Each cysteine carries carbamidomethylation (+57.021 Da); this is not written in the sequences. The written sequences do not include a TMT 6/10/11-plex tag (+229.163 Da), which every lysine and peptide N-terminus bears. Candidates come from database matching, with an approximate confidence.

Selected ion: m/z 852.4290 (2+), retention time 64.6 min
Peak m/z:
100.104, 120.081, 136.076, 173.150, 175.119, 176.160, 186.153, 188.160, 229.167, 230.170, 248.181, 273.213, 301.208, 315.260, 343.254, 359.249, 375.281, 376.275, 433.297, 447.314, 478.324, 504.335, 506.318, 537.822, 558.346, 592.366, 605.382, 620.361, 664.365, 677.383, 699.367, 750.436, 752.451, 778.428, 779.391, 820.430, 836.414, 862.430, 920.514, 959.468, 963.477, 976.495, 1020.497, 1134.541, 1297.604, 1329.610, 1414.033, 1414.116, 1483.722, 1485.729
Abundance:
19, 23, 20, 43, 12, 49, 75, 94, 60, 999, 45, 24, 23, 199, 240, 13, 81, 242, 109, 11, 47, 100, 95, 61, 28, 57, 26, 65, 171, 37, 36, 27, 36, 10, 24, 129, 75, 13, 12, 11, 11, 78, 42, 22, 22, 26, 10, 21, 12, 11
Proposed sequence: LYNGTM(+15.99)DCAGK
ID confidence: 99%
Competing matches: none close
Modified residues: oxidation on M6
Elemental formula: C66[13C]8H120N16[15N]2O23S2
Calculated mass: 1702.8424 Da
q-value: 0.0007
Measured neutral mass: 1702.843 Da
Fragment matches:
- Y immonium, 136.08
- intact tag, 230.17
- a1, 315.26
- b1, 343.25
- y1-NH3, 359.25
- y1, 376.28
- y2, 433.30
- a2, 478.32
- y3, 504.34
- b2, 506.32
- a3, 592.37
- b3, 620.36
- y4, 664.37
- b4, 677.38
- a5, 750.44
- b5, 778.43
- y5, 779.39
- parent-CH4SO^2+, 820.43
- y6-CH4SO, 862.43
- y7-CH4SO, 963.48
- b7-CH4SO, 976.50
- y8-CH4SO, 1020.50
- y9-CH4SO, 1134.54
- y10-CH4SO, 1297.60

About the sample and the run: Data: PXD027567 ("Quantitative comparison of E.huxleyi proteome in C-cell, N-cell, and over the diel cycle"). Origin (species): Emiliania huxleyi. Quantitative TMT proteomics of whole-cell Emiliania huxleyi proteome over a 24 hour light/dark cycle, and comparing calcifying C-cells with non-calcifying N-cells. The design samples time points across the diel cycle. Cells sonicated in SDS buffer, FASP/on-filter tryptic digest, TMT labelling, C18 desalting; nanoLC (EASY-nLC 1000, C18, 4 h gradient) on Q Exactive HF. Proteins were digested with trypsin. Spectra from Q Exactive HF, fragmentation method HCD.